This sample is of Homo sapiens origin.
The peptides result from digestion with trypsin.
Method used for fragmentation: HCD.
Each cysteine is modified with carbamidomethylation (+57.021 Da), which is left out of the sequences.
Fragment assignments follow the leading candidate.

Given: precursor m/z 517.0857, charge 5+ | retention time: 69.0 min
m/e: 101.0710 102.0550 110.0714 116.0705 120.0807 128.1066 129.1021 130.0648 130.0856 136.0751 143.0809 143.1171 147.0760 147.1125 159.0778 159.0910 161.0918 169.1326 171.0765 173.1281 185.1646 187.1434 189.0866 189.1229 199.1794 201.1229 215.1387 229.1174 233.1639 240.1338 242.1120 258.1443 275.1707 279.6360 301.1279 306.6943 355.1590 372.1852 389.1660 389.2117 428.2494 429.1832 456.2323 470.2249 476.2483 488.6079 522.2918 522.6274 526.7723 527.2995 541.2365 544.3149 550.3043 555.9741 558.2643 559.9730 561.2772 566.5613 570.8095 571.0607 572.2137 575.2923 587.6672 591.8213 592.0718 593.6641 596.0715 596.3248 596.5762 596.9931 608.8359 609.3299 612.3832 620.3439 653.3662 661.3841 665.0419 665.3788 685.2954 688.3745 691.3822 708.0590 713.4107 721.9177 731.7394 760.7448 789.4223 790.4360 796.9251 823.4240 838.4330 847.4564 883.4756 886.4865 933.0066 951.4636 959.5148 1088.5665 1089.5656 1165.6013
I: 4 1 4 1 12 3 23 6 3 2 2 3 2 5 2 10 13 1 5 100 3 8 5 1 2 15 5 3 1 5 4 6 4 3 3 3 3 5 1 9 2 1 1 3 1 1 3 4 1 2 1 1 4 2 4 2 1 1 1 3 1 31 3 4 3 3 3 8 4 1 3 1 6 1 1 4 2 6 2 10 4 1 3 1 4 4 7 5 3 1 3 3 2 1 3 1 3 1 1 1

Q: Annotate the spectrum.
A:
- y1, 147.1125
- y2, 275.1707
- y3, 389.2117
- y4, 575.2923
- y5, 688.3745
- y6, 789.4223
- y8, 959.5148
- y9, 1088.5665
- y10++, 608.8359
- y11++, 665.3788
- y12++, 721.9177
- y13++, 790.4360
- y13+++, 527.2995
- y15++, 883.4756
- y16++, 933.0066
- y17+++, 665.0419
- y18+++, 708.0590
- y20+++, 760.7448
- b2, 201.1229
- b20+++, 731.7394
- y1-H2O, 129.1021
- y1-NH3, 130.0856
- y2-NH3, 258.1443
- y3-NH3, 372.1852
- y4-NH3, 558.2643
- y4-NH3++, 279.6360
- y12-NH3++, 713.4107
- b11-H2O++, 561.2772
- a2, 173.1281
- int. TS-CO, 161.0918
- int. TS-H2O, 171.0765
- int. LT-CO, 187.1434
- int. TS, 189.0866
- int. LT, 215.1387
- int. WN, 301.1279
- int. TSAE, 389.1660
- int. AEKV, 428.2494
- int. WNQ, 429.1832
- immonium Q, 101.0710
- immonium E, 102.0550
- immonium H, 110.0714
- immonium W, 159.0910
- y9 13C, 1089.5656

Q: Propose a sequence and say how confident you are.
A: SLTSAEKVGEHILKEGLTIWNQK (firm)